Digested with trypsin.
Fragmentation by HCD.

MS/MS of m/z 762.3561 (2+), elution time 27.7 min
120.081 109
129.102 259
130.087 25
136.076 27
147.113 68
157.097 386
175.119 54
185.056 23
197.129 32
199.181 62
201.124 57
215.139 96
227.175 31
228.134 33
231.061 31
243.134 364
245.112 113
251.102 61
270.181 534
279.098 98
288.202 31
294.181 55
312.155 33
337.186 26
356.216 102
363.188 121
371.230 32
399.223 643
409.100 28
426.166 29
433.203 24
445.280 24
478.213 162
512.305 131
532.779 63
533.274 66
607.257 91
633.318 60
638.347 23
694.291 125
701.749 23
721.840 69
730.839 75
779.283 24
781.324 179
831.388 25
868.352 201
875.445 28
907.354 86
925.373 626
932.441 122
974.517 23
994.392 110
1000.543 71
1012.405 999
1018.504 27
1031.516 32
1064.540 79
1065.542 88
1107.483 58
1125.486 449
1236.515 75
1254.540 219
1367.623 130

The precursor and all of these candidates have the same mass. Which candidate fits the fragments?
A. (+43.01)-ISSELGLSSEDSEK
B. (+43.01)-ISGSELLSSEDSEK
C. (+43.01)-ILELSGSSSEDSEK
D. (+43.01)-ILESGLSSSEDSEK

Which one? C, (+43.01)-ILELSGSSSEDSEK. Matches among the b and y ions: 8 for A, 8 for B, 16 for C and 13 for D.

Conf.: near certain
Ion assignments: 129.10 -> a1, 130.09 -> y1-NH3, 147.11 -> y1, 157.10 -> b1, 201.12 -> int LS, 215.14 -> int LE-CO, 243.13 -> int LE, 270.18 -> b2, 356.22 -> int LEL, 363.19 -> y3, 371.23 -> a3, 399.22 -> b3, 426.17 -> y8-NH3^2+, 478.21 -> y4, 512.31 -> b4, 607.26 -> y5, 638.35 -> b6-H2O, 694.29 -> y6, 781.32 -> y7, 868.35 -> y8, 907.35 -> y9-H2O, 925.37 -> y9, 994.39 -> y10-H2O, 1012.41 -> y10, 1107.48 -> y11-H2O, 1125.49 -> y11, 1236.52 -> y12-H2O, 1254.54 -> y12, 1367.62 -> y13